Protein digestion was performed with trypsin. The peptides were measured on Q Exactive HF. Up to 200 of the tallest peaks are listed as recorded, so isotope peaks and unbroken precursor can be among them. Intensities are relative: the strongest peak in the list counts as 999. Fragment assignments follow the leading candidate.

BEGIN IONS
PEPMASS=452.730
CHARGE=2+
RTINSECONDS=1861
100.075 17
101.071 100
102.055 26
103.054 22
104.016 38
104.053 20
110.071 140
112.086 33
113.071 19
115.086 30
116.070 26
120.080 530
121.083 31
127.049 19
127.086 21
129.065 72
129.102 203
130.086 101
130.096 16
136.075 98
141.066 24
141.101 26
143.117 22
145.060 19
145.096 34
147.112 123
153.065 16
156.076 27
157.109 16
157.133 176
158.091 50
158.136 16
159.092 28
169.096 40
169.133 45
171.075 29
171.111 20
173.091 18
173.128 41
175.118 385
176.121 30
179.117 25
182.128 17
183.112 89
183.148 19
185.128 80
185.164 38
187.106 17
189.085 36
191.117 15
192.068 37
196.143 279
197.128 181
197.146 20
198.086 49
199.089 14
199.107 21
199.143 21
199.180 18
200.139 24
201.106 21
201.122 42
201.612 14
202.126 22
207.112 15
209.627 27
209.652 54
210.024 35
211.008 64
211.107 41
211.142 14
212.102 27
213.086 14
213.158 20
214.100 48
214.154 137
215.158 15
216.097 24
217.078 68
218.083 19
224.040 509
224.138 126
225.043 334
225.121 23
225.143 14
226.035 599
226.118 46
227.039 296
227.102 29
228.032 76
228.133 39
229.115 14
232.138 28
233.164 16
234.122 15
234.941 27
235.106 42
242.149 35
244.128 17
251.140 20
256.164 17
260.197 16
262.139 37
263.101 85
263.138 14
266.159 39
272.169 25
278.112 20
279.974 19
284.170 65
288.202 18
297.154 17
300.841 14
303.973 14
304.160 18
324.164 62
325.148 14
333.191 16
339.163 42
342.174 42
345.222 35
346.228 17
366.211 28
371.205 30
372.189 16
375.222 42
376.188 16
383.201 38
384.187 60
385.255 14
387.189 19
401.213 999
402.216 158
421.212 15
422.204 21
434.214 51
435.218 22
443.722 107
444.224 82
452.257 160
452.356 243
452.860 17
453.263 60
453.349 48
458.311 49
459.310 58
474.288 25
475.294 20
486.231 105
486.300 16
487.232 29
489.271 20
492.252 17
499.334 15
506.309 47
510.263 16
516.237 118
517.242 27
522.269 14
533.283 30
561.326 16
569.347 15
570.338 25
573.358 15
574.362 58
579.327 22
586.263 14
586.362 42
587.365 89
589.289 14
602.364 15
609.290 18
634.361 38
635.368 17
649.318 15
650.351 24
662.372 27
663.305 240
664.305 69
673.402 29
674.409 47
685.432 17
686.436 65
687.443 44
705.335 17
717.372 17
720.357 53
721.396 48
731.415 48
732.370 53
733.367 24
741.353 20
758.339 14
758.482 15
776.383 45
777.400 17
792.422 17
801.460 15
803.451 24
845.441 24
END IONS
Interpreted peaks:
- y1 +R, 175.118
- y2 +E, 304.160
- y3 +P, 401.213
- y4 +D, 516.237
- y5 +F, 663.305
- y6 +L, 776.383
- b2 +QL, 242.149
- y1-H2O, 157.109
- y1-NH3, 158.091
- y3-H2O, 383.201
- y3-NH3, 384.187
- b2-H2O, 224.138
- b2-NH3, 225.121
- b3-H2O, 371.205
- b3-NH3, 372.189
- b4-H2O, 486.231
- a1, 101.071
- a2, 214.154
- p-H2O++, 443.722
- internal LFD, 376.188
- imm E, 102.055
- imm R-NH3, 112.086
- imm F, 120.080
- imm F isotope, 121.083
- y1 isotope, 176.121
- a2 isotope, 215.158
- b2-H2O isotope, 225.143
- y3 isotope, 402.216
- p-H2O++ isotope, 444.224
- b4-H2O isotope, 487.232
- y4 isotope, 517.242
- y5 isotope, 664.305
Candidates:
1. QLFDPER [near certain]
PTMs: none; Theoretical neutral mass: 903.4450 Da; Intensity explained: 32%; Cleavages seen: 6 of 6; Neutral mass: 903.445 Da